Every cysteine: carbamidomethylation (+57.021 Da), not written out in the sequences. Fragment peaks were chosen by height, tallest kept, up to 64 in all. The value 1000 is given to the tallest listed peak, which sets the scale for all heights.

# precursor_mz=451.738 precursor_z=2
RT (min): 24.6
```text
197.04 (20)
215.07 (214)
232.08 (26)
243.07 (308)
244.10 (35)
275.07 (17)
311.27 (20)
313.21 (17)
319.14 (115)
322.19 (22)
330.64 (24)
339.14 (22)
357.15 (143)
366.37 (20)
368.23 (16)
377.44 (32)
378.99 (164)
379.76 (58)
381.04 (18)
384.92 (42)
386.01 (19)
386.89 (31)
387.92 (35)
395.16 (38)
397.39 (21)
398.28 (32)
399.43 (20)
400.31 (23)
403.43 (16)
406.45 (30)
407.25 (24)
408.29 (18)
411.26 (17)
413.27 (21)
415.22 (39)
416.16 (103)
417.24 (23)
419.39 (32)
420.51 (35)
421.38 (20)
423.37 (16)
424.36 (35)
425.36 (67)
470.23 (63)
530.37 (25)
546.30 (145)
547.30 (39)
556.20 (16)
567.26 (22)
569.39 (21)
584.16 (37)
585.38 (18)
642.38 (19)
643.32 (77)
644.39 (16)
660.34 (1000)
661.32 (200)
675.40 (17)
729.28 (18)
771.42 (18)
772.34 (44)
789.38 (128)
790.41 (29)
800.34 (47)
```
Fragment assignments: y2 +GR at 232.08 | y3 +S at 319.14 | y5 +LN at 546.30 | y6 +N at 660.34 | y6^2 at 330.64 | y7 +E at 789.38 | y7^2 at 395.16 | b2 +IE at 243.07 | b3 +N at 357.15 | b4 +L at 470.23 | y4-18 at 415.22 | y4-17 at 416.16 | y7-17 at 772.34 | b3-18 at 339.14 | b5-17 at 567.26 | a2 or y2-17 at 215.07 | y4-17 13C at 417.24 | y5 13C at 547.30 | y6 13C at 661.32 | y7 13C at 790.41
Candidates: {"IENLNSGR": "99%"}
Chemical formula: C36H63N13O14; Calculated monoisotopic mass: 901.4617 Da; Backbone bonds with an ion: 6 of 7; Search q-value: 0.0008; Source protein: DNA topoisomerase (ATP-hydrolyzing) (gyrA, Q600B1); Precursor neutral mass: 901.461 Da

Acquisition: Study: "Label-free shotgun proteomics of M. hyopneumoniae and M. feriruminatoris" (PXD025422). The study covers Mesomycoplasma hyopneumoniae 232 and Mycoplasma feriruminatoris. Experimental condition: strain: 232; material: cells; medium: Hayflick medium without glucose with 0.5% sodium pyruvate; time: 48 h growth. The digest was prepared with trypsin. Acquisition details: instrument LTQ Orbitrap Velos, fragmentation CID. MS2 resolution: low (0.5 m/z tolerance).